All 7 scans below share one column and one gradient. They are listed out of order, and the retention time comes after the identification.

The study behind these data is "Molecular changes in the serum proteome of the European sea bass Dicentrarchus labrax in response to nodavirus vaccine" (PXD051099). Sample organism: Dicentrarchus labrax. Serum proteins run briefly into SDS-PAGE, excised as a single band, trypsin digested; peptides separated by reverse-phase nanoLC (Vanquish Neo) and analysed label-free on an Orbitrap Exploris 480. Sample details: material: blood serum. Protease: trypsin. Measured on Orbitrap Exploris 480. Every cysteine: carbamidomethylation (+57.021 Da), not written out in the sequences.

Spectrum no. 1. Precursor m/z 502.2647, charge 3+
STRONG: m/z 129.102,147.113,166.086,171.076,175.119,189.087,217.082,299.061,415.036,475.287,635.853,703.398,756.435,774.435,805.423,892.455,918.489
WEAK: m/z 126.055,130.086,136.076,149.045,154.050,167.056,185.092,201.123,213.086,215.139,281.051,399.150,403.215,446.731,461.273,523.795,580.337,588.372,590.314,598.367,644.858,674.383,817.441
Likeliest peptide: SEELKTNLEQSVK (99%)
Peaks accounted for: 147.113 (y1 +K) | 461.273 (y4 +QSV) | 590.314 (y5 +E) | 703.398 (y6 +L) | 817.441 (y7 +N) | 918.489 (y8 +T) | 523.795 (y9++ +K) | 580.337 (y10++ +L) | 644.858 (y11++ +E) | 217.082 (b2 +SE) | 129.102 (y1-H2O) | 130.086 (y1-NH3) | 635.853 (y11-H2O++) | 189.087 (a2)
Recorded at 29.6 min

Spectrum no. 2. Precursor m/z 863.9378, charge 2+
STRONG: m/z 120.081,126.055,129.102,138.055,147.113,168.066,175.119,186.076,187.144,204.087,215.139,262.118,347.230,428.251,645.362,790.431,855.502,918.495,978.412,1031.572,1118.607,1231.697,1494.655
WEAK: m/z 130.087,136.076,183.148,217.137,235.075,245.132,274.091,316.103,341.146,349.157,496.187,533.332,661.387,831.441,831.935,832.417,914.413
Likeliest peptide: FNSM[+15.9949]LSLQEQSVSLK (99%)
Peaks accounted for: 147.113 (y1 +K) | 347.230 (y3 +SL) | 533.332 (y5 +SV) | 661.387 (y6 +Q) | 790.431 (y7 +E) | 918.495 (y8 +Q) | 1031.572 (y9 +L) | 1118.607 (y10 +S) | 1231.697 (y11 +L) | 262.118 (b2 +FN) | 349.157 (b3 +S) | 496.187 (b4 +M[+15.9949]) | 129.102 (y1-H2O) | 130.087 (y1-NH3) | 831.935 (parent-CH4SO++) | 235.075 (int SM[+15.9949]) | 120.081 (Imm-F)
Recorded at 59.1 min

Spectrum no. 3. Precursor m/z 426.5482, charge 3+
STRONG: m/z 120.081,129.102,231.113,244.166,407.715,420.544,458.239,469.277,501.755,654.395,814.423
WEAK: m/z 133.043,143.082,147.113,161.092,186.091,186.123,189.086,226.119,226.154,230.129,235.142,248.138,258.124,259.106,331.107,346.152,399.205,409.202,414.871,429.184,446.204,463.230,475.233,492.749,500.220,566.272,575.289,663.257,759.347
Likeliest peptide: QFSTCGKPQPK (99%)
Peaks accounted for: 147.113 (y1 +K) | 244.166 (y2 +P) | 469.277 (y4 +PQ) | 235.142 (y4++) | 654.395 (y6 +GK) | 814.423 (y7 +C) | 407.715 (y7++) | 458.239 (y8++ +T) | 501.755 (y9++ +S) | 575.289 (y10++ +F) | 129.102 (y1-H2O) | 226.154 (y2-H2O) | 399.205 (y7-NH3++) | 492.749 (y9-H2O++) | 258.124 (b2-H2O) | 259.106 (b2-NH3) | 446.204 (b4-H2O) | 663.257 (b6-H2O) | 248.138 (a2) | 420.544 (parent-H2O+++) | 161.092 (int ST-CO) | 186.123 (int GK) | 189.086 (int ST) | 226.119 (int PQ) | 346.152 (int CGK) | 120.081 (Imm-F) | 133.043 (Imm-C(cam))
Recorded at 16.1 min

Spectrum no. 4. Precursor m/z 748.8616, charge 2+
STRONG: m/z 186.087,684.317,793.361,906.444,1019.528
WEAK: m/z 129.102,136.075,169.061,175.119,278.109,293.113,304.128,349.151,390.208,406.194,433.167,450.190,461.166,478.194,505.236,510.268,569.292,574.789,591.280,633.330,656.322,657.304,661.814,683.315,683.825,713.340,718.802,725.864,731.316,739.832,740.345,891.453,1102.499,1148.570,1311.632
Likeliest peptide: ANYELLCKDNTR (99%)
Peaks accounted for: 175.119 (y1 +R) | 390.208 (y3 +NT) | 505.236 (y4 +D) | 633.330 (y5 +K) | 793.361 (y6 +C) | 906.444 (y7 +L) | 1019.528 (y8 +L) | 510.268 (y8++) | 1148.570 (y9 +E) | 574.789 (y9++) | 1311.632 (y10 +Y) | 656.322 (y10++) | 713.340 (y11++ +N) | 186.087 (b2 +AN) | 349.151 (b3 +Y) | 478.194 (b4 +E) | 591.280 (b5 +L) | 169.061 (b2-NH3) | 461.166 (b4-NH3) | 740.345 (parent-NH3++) | 293.113 (int YE) | 406.194 (int YEL) | 136.075 (Imm-Y)
Recorded at 30.9 min

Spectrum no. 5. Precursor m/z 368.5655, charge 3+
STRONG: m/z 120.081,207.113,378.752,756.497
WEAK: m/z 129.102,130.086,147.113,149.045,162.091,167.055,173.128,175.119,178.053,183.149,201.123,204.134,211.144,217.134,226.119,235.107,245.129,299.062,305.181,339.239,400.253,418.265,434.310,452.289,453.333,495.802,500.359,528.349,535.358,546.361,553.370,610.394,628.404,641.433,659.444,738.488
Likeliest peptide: ISFPLKLTGK (99%)
Peaks accounted for: 147.113 (y1 +K) | 204.134 (y2 +G) | 305.181 (y3 +T) | 418.265 (y4 +L) | 546.361 (y5 +K) | 659.444 (y6 +L) | 756.497 (y7 +P) | 378.752 (y7++) | 452.289 (y8++ +F) | 495.802 (y9++ +S) | 201.123 (b2 +IS) | 400.253 (b7++) | 129.102 (y1-H2O) | 130.086 (y1-NH3) | 528.349 (y5-H2O) | 641.433 (y6-H2O) | 738.488 (y7-H2O) | 173.128 (a2) | 183.149 (int PL-CO) | 207.113 (int SF-CO) | 211.144 (int PL) | 217.134 (int FP-CO) | 235.107 (int SF) | 245.129 (int FP) | 339.239 (int PLK) | 553.370 (int PLKLT) | 610.394 (int PLKLTG) | 120.081 (Imm-F)
Recorded at 55.2 min

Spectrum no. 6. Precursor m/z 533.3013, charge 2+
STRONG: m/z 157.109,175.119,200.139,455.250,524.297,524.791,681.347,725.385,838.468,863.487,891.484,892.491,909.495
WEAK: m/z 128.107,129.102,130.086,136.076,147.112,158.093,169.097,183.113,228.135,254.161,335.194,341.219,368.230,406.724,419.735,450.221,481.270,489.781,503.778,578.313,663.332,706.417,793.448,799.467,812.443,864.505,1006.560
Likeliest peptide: RPPGWSPLR (98%)
Peaks accounted for: 175.119 (y1 +R) | 812.443 (y7) | 406.724 (y7++) | 909.495 (y8 +P) | 455.250 (y8++) | 254.161 (b2 +RP) | 681.347 (b6) | 891.484 (b8 +PL) | 157.109 (y1-H2O) | 158.093 (y1-NH3) | 368.230 (y3-NH3) | 228.135 (y4-NH3++) | 663.332 (b6-H2O) | 863.487 (a8) | 524.297 (parent-H2O++) | 524.791 (parent-NH3++) | 892.491 (b8 iso1)
Likely interfering peptide: NLLFKDSTK, 2+, precursor 533.30. Ions: 147.112 (y1) | 335.194 (y3) | 341.219 (b3) | 450.221 (y4) | 578.313 (y5) | 725.385 (y6) | 838.468 (y7)
Recorded at 31.6 min

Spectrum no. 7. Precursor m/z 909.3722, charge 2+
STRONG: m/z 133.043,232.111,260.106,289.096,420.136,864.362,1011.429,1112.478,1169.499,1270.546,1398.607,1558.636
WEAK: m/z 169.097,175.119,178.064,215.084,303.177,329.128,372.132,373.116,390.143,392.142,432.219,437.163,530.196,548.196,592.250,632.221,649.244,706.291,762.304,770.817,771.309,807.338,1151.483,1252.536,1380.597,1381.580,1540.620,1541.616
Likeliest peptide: CVCQTGTFGTNCEQR (99%)
Peaks accounted for: 175.119 (y1 +R) | 303.177 (y2 +Q) | 432.219 (y3 +E) | 592.250 (y4 +C) | 706.291 (y5 +N) | 807.338 (y6 +T) | 864.362 (y7 +G) | 1011.429 (y8 +F) | 1112.478 (y9 +T) | 1169.499 (y10 +G) | 1270.546 (y11 +T) | 1398.607 (y12 +Q) | 1558.636 (y13 +C) | 260.106 (b2 +CV) | 420.136 (b3 +C) | 548.196 (b4 +Q) | 649.244 (b5 +T) | 1151.483 (y10-H2O) | 1252.536 (y11-H2O) | 1380.597 (y12-H2O) | 1381.580 (y12-NH3) | 1540.620 (y13-H2O) | 1541.616 (y13-NH3) | 770.817 (y13-H2O++) | 771.309 (y13-NH3++) | 632.221 (b5-NH3) | 133.043 (a1) | 232.111 (a2) | 392.142 (a3) | 289.096 (int CQ) | 372.132 (int CQT-H2O) | 390.143 (int CQT)
Recorded at 28.4 min